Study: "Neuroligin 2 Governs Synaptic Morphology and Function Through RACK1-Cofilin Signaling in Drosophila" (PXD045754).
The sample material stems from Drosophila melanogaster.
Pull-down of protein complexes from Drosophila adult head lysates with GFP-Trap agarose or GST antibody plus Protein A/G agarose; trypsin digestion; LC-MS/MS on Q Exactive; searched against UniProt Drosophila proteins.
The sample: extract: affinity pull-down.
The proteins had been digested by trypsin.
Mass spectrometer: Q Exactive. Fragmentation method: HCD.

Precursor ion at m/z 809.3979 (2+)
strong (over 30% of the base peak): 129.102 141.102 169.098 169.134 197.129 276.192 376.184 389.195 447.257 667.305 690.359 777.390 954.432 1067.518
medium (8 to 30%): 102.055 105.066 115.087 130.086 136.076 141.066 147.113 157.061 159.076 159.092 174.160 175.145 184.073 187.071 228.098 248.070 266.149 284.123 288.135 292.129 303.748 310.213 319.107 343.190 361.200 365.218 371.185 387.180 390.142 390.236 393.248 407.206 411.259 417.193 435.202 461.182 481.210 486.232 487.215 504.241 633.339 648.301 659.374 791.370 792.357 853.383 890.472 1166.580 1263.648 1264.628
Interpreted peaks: immonium E (102.055), y1-H2O (129.102), y1-NH3 (130.086), immonium Y (136.076), y1 (147.113), a2 (159.076), immonium W (159.092), b2 (187.071), internal PAP (266.149), b3 (284.123), internal PVI (310.213), internal PAPV (365.218), y3 (376.184), internal PVIT (411.259), y4-H2O (486.232), y4-NH3 (487.215), y4 (504.241), y5 (667.305), y6 (853.383), y7 (954.432), y8 (1067.518), y9 (1166.580), y10 (1263.648)
Assignment: GEPAPVITWYQNDK
Certainty: confident
Modified residues: none
Molecular formula: C74H108N18O23
Calculated mass: 1616.7835 Da
Intensity explained: 34%
Backbone bonds with an ion: 11 of 13
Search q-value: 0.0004